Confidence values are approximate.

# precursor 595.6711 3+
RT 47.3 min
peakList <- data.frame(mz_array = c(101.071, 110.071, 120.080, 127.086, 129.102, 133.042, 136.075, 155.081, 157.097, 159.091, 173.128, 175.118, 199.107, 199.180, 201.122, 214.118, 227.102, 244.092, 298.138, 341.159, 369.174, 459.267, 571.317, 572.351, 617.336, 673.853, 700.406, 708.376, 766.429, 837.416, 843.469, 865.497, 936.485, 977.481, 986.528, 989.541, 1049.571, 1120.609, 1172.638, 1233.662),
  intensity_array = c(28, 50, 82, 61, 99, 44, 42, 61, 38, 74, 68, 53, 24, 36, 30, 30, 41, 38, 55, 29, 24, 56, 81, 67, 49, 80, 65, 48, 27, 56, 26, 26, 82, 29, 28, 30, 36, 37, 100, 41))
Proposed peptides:
- VGGASLKPEFVQIVNAR 0.99
Chemical formula: C80H133N23O23; Calculated monoisotopic mass: 1783.9945 Da; Precursor error: -1.7 ppm; Explained intensity: 34%; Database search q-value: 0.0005; Observed mass: 1783.991 Da; Residues the ladder does not order: A4-K7, P8-F10, V14-A16
Peak identities: imm Q (101.07); imm F (120.08); a2 (129.10); b2 (157.10); y1 (175.12); b3 (214.12); y4 (459.27); y5 (572.35); y6 (700.41); y16++ (843.47); b10 (986.53); y10 (1172.64)

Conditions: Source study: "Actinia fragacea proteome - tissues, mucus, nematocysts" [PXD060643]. Origin (species): Actinia fragacea. Experimental condition: extract: SDT buffer protein extract, trypsin digest. The enzyme used for digestion was trypsin. The spectra come from Q Exactive HF, and fragmentation was by HCD.